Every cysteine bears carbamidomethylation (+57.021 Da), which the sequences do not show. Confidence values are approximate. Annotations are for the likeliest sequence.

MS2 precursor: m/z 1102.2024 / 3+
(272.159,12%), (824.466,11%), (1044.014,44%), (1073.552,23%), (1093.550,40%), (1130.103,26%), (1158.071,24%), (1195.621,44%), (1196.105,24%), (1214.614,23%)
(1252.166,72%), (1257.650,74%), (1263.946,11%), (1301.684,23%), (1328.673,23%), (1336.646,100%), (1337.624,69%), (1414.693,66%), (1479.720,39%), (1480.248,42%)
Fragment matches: 1044.014 y19++, 1093.550 y20++, 1158.071 y21++, 1214.614 y22++, 1336.646 y24++, 1414.693 y26++
First choice: SLFEGVDELEVGMQFHASAPDGQMQIVTIR
Probability correct: 90%
Competing matches: none close
Calculated monoisotopic mass: 3303.5904 Da; Precursor error: -1.5 ppm; Explained intensity: 38%; Backbone bonds with an ion: 6 of 29; Protein's organism: Pseudomonas putida; Precursor neutral mass: 3303.585 Da; Order not shown by the fragments: S1-E4, G5-V6, D7-E8, G12-R30

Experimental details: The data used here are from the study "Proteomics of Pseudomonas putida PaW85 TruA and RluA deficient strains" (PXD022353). The biological material was derived from Pseudomonas putida KT2440. Recorded for this sample: strain: PaW85 (KT2440 isogenic); material: whole cells; genotype: rluA deletion; medium: M9 glucose + casamino acids; time: mid-log phase. Digestion was done with trypsin. Spectra were acquired on LTQ Orbitrap XL.